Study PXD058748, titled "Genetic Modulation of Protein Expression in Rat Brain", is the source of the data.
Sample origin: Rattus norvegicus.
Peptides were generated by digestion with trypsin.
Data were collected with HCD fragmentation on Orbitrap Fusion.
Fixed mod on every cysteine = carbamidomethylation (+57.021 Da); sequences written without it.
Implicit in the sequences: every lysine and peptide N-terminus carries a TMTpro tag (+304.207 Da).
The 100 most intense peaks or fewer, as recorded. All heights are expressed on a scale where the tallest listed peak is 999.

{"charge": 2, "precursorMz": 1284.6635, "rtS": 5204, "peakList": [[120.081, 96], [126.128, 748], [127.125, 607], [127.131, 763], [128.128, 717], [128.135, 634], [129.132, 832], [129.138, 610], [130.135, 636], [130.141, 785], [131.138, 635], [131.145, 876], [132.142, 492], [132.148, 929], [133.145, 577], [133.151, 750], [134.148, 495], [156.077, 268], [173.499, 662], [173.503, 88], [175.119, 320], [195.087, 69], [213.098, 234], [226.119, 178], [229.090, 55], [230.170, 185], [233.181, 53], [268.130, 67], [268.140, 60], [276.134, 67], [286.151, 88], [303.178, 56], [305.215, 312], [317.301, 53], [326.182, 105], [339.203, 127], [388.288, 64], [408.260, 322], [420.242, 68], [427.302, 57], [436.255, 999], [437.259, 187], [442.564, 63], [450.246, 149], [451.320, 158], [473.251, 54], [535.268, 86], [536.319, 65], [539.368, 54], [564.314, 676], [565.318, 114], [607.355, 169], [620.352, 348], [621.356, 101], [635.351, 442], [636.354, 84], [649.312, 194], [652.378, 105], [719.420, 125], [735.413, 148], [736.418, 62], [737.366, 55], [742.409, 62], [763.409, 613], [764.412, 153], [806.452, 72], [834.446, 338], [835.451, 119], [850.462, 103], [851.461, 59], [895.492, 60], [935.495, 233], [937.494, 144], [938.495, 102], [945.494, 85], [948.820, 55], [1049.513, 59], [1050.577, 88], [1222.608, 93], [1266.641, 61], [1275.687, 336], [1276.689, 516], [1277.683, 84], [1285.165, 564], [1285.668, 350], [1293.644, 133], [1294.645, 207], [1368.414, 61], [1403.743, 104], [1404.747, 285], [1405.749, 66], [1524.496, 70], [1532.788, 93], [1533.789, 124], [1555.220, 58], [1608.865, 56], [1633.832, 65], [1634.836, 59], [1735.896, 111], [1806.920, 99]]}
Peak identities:
y1 +R: 175.119
y2 +Q: 303.178
y3 +F: 450.246
y5 +GL: 620.352
y6 +V: 719.420
y7 +M: 850.462
y8 +S: 937.494
y9 +L: 1050.577
y11 +PQ: 1275.687
y13 +GA: 1403.743
y14 +E: 1532.788
y15 +T: 1633.832
b1 +M: 436.255
b2 +Q: 564.314
b3 +A: 635.351
b4 +Q: 763.409
b5 +A: 834.446
b6 +T: 935.495
b9 +TEG: 1222.608
b10 +A: 1293.644
y2-NH3: 286.151
a1: 408.260
a2: 536.319
a3: 607.355
a4: 735.413
a5: 806.452
int(PQ): 226.119
int(FQ): 276.134
int(PQL): 339.203
Imm-F: 120.081
whole tag: 305.215
tag reporter: 126.128
tag reporter: 127.125
tag reporter: 127.131
tag reporter: 128.128
tag reporter: 128.135
tag reporter: 129.132
tag reporter: 129.138
tag reporter: 130.135
tag reporter: 130.141
tag reporter: 131.138
tag reporter: 131.145
tag reporter: 132.142
tag reporter: 132.148
tag reporter: 133.145
tag reporter: 133.151
tag reporter: 134.148
b1 M+1: 437.259
b2 M+1: 565.318
y5 M+1: 621.356
b3 M+1: 636.354
a4 M+1: 736.418
b4 M+1: 764.412
b5 M+1: 835.451
y7 M+1: 851.461
y8 M+1: 938.495
y11 M+1: 1276.689
y11 M+2: 1277.683
b10 M+1: 1294.645
y14 M+1: 1533.789
y15 M+1: 1634.836
Shortlist: {"MQAQATTEGAPQLSMVGLFQR": "very strong, 99%"}
Modifications: only the fixed ones; Elemental formula: C104[13C]7H183N29[15N]2O34S2; Calculated mass: 2567.3161 Da; Precursor mass error: -1.4 ppm; Intensity explained: 80%; Cleavages seen: 18 of 20; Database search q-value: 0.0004; From protein: Mitochondrial adenyl nucleotide antiporter SLC25A24 (Slc25a24, B1WC67); Residues: 411-431; Protein's organism: Rattus norvegicus; Measured neutral mass: 2567.312 Da; Order taken from the database: P11-Q12, G17-L18